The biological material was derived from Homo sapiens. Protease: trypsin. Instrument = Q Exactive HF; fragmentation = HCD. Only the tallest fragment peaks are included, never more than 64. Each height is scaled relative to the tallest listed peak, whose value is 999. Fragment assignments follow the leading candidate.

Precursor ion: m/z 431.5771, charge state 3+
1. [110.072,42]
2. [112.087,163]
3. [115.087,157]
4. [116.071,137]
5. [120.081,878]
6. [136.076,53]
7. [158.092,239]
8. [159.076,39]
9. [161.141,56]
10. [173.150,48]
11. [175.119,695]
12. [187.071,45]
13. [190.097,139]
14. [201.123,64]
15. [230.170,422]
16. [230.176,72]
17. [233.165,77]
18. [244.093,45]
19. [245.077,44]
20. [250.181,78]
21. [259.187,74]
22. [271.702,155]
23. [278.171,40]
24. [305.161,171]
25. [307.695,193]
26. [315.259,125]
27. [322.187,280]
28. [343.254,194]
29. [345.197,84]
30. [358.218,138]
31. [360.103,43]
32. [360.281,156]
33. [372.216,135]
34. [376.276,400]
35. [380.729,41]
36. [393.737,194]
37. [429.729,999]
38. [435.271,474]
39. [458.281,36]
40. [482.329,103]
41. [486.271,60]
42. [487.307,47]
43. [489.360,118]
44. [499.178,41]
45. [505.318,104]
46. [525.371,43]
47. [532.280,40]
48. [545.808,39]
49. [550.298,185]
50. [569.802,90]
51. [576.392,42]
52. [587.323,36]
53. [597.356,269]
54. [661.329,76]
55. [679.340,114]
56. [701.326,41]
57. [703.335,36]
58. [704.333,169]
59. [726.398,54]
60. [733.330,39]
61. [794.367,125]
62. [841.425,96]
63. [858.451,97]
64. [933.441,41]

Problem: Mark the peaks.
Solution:
175.12	y1
322.19	y2
435.27	y3
550.30	y4
679.34	y5
794.37	y6
343.25	b1
250.18	b2++
307.70	b3++
372.22	b4++
858.45	b5
429.73	b5++
486.27	b6++
158.09	y1-NH3
305.16	y2-NH3
661.33	y5-H2O
933.44	y7-NH3
482.33	b2-NH3
597.36	b3-NH3
726.40	b4-NH3
841.43	b5-NH3
315.26	a1
245.08	int DE
360.10	int DED
112.09	R-NH3 immonium
120.08	F immonium
230.17	whole tag

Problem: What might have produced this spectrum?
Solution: [TMT6plex]-LRDEDLFR, confident, 99%

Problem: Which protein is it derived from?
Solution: Testis-expressed protein 30 (TEX30, Q5JUR7), residues 143 to 150.